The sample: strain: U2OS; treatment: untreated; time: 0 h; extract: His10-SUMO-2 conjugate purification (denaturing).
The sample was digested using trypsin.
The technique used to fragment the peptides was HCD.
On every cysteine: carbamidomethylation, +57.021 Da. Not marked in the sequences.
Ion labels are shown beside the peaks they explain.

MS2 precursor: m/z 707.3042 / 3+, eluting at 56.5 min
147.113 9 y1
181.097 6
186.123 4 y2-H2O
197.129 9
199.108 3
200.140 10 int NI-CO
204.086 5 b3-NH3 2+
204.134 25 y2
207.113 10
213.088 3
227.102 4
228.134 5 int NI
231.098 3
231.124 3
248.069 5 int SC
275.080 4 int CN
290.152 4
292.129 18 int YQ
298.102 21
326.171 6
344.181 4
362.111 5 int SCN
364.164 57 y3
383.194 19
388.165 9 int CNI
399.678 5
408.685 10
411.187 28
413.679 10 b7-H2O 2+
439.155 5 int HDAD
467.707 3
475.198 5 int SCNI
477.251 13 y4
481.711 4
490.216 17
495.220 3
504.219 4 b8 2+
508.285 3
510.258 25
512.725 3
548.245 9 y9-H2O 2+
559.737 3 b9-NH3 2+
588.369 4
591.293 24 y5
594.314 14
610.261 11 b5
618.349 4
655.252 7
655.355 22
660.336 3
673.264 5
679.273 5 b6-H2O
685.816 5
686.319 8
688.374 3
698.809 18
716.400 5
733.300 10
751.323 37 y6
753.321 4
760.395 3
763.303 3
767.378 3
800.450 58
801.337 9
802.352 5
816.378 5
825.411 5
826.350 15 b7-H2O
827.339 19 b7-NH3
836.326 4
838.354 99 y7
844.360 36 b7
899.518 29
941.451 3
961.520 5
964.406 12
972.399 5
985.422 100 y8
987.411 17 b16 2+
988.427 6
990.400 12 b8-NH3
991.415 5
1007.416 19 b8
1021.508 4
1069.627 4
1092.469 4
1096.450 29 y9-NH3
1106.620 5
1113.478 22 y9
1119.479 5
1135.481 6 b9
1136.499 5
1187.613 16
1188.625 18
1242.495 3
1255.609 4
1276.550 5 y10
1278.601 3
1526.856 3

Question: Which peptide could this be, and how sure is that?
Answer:
- (+43.01)-KHDADSFYQFSCNICGK (very strong)

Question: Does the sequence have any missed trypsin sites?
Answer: 1, namely after K1.

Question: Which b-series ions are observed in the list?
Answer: b5, b7, b8, b9 and b16.